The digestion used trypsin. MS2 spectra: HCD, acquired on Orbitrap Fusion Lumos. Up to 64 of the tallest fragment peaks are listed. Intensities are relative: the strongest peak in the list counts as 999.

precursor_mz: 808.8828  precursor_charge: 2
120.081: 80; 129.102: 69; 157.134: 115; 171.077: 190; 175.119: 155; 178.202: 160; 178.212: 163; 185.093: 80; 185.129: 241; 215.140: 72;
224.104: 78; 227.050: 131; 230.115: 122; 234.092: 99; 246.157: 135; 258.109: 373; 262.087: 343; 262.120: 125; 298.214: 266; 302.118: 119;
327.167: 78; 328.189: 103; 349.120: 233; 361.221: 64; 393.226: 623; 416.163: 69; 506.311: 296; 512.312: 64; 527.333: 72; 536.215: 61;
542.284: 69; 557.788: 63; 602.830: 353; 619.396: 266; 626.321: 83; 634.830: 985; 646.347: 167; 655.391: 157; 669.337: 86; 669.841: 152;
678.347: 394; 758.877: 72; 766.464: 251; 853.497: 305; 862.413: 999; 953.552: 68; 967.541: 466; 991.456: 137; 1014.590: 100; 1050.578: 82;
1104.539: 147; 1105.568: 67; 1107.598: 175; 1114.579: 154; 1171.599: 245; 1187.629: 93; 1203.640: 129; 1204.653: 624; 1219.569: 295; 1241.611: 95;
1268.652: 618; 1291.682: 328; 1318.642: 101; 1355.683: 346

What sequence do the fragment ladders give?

Precursor m/z 808.8828 at 2+ works out to 1615.751 Da neutral mass.

Starting from water plus a proton (19.018), the y series reads from the C-terminus:
y1 175.119: +156.101 = R
y2 246.157: +71.038 = A
y3 393.226: +147.069 = F
y4 506.311: +113.085 = L/I
y5 619.396: +113.085 = L/I
y6 766.464: +147.068 = F
y7 853.497: +87.033 = S
y8 967.541: +114.044 = N
y9 1114.579: +147.038 = M(+15.99)
y10 1171.599: +57.020 = G
y11 1268.652: +97.053 = P
y12 1355.683: +87.031 = S
What is left from the last y ion to MH+: 261.08 = a gap, perhaps C(+57.02) + T, or M(+15.99) + N

From a start of one proton (1.007), the b ions read from the N-terminal end:
b2 262.087: +261.080 = a gap, perhaps C(+57.02) + T, or M(+15.99) + N
b3 349.120: +87.033 = S

Sequence with mass gaps: <gap 261.080>SPGM[+15.9949]NSFLLFAR. L stands for leucine or isoleucine, which have the same mass.

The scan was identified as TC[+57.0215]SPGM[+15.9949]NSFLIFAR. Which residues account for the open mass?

TC[+57.0215] accounts for the 261.080 gap (calc. 261.078).
Total: 1615.749 Da calculated, 1615.751 Da from the precursor.

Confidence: confident
What each peak is: 634.830 y11++; 1204.653 y11-CH4SO; 393.226 y3; 1268.652 y11; 967.541 y8; 678.347 y12++; 602.830 y11-CH4SO++; 1355.683 y12; 262.087 b2; 1291.682 y12-CH4SO; 853.497 y7; 506.311 y4; 619.396 y5; 766.464 y6; 1171.599 y10; 349.120 b3; 1107.598 y10-CH4SO; 646.347 y12-CH4SO++; 175.119 y1; 1114.579 y9; 246.157 y2; 302.118 int(PGM[+15.9949]); 234.092 a2; 669.337 y12-H2O++; 626.321 y11-NH3++; 1050.578 y9-CH4SO; 185.093 int(SP); 120.081 immonium F; 416.163 int(PGM[+15.9949]N); 557.788 y9++